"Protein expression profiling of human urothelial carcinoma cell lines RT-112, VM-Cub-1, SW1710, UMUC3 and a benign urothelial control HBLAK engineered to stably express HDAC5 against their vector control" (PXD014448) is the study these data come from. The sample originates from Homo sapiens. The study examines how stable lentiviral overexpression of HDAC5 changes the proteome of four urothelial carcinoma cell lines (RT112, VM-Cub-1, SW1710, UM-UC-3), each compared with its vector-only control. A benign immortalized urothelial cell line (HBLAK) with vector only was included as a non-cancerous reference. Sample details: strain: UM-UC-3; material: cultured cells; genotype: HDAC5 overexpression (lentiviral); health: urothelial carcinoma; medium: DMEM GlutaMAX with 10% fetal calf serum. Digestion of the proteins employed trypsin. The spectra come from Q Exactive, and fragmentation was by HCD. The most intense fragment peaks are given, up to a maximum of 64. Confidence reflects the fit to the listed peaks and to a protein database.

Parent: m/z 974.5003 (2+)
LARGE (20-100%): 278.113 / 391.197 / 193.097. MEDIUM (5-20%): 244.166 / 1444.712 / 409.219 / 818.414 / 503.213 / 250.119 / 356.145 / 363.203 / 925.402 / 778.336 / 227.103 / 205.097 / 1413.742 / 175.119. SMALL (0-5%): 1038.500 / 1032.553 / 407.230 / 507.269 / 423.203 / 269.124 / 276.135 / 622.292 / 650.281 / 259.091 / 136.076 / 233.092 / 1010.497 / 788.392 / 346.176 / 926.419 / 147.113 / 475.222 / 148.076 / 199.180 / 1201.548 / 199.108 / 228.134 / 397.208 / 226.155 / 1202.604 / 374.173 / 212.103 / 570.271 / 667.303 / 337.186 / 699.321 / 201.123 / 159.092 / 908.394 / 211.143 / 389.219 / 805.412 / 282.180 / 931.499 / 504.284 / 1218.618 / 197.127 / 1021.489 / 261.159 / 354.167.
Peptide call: [Carbamidomethyl]-YGLIPEEFFQFLYPK - 75%
Observed mass: 1946.986 Da
Fragment annotation: 278.11 b2+; 391.20 b3+; 193.10 a1+; 244.17 y2+; 1444.71 y11+; 503.21 internal PEEF; 250.12 a2+; 356.15 internal PEE; 363.20 a3+; 778.34 internal PEEFFQ; 227.10 internal PE; 407.23 y3+; 423.20 internal FFQ; 276.14 internal FQ; 650.28 internal PEEFF; 259.09 internal EE; 136.08 immonium Y; 147.11 y1+; 199.11 internal PE-CO; 226.16 y2-H2O+; 570.27 internal FFQF; 211.14 internal IP; 389.22 y3-H2O+; 504.28 b4+; 1218.62 y9+; 261.16 internal FL